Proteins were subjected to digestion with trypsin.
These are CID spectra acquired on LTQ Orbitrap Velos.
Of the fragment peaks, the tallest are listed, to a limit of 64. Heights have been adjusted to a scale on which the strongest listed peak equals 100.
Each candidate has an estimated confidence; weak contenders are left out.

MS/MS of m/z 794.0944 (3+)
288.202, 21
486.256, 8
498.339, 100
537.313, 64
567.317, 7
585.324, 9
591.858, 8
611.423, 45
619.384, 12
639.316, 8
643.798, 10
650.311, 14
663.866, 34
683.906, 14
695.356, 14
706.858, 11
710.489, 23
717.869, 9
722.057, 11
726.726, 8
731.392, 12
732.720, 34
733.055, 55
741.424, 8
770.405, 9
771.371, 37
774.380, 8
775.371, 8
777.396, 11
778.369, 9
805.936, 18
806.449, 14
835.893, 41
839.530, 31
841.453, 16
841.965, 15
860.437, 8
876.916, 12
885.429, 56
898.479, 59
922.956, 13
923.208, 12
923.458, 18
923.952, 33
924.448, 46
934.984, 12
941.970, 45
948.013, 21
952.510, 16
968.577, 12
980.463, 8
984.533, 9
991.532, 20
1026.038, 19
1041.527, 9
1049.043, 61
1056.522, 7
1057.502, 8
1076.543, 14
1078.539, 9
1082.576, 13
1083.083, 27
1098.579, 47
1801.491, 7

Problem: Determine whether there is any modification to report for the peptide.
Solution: Yes, list deamidation on N4.

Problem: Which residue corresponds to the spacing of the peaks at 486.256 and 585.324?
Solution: Difference 99.068, in line with valine (V) (residue mass 99.068).

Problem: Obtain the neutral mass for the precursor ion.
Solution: Mass (neutral) 2379.261 Da, computed as (m/z − 1.00728) × 3.

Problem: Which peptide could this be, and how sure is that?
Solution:
* ALVN[+0.9840]SVNAEDERLEEVLPLIR (very strong, 99%)

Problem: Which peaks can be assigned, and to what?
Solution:
* 288.202 = y2
* 486.256 = b5
* 498.339 = y4
* 567.317 = b6-H2O
* 585.324 = b6
* 611.423 = y5
* 619.384 = y10^2
* 650.311 = b12^2
* 683.906 = y11^2
* 706.858 = b13^2
* 710.489 = y6
* 732.720 = y19^3
* 733.055 = y19^3 M+1
* 741.424 = y12^2
* 770.405 = b8
* 771.371 = b14^2
* 805.936 = y13^2
* 835.893 = b15^2
* 839.530 = y7
* 841.453 = y14^2
* 876.916 = b16-NH3^2
* 885.429 = b16^2
* 898.479 = y15^2
* 941.970 = b17^2
* 948.013 = y16^2
* 968.577 = y8
* 991.532 = y17^2
* 1049.043 = y18^2
* 1098.579 = y19^2